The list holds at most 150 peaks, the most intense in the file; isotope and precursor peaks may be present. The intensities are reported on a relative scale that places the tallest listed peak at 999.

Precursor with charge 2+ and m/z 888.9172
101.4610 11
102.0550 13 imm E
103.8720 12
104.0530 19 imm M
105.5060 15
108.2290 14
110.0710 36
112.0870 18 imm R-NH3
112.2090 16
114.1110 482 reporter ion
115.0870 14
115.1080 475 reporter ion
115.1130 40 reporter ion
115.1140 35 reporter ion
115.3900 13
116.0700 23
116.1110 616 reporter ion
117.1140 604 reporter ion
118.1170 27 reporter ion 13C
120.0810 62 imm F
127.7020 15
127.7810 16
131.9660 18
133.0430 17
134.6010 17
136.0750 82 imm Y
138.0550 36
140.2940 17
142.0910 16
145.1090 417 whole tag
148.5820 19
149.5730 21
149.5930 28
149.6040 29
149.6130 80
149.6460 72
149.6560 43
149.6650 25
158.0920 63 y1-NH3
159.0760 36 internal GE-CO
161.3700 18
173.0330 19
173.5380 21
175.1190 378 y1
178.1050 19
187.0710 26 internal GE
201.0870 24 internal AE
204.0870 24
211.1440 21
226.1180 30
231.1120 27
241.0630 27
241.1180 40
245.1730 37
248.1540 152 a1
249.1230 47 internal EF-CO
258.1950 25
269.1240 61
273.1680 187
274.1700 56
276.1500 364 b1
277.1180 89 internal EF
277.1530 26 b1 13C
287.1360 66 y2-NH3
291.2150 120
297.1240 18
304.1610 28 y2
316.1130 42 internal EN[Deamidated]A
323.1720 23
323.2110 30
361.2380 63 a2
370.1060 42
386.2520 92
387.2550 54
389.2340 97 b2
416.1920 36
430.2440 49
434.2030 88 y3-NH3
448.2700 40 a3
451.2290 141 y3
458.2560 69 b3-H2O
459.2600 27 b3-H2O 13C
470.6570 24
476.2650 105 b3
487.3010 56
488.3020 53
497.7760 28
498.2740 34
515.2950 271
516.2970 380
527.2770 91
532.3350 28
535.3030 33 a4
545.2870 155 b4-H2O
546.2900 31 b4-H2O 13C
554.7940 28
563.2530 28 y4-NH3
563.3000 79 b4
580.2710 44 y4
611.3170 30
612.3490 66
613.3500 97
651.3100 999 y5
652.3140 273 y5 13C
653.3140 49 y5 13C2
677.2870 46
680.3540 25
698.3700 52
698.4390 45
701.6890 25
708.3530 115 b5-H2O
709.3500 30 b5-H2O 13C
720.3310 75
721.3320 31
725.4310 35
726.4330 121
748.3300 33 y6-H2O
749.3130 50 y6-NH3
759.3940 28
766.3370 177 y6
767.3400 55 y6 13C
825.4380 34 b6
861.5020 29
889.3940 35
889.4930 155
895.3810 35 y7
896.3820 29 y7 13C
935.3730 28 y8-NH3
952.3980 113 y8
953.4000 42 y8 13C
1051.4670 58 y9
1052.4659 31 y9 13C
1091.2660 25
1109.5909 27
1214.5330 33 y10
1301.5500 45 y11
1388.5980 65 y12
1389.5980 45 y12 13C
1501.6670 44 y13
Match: [iTRAQ4plex]-MISSYVGEN[Deamidated]AEFER
Probability correct: 0.99
Not ruled out: none found
Modifications: an iTRAQ 4-plex tag on the N-terminus and deamidation on N9; Calculated mass: 1775.8158 Da; Precursor mass error: +2.3 ppm; Matched intensity: 68%; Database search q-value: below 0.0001; Source protein: Succinyl-CoA:3-ketoacid coenzyme A transferase 1, mitochondrial (Oxct1, Q9D0K2); Location: 111-124; Organism: Mus musculus; Precursor neutral mass: 1775.820 Da

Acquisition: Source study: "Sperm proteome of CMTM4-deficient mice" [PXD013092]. The sample originates from Mus musculus. Recorded for this sample: material: sperm; itraq mix: Cmtm4 knockout and wild type. Peptides were generated by digestion with trypsin. The mass spectrometer used for acquisition was Q Exactive.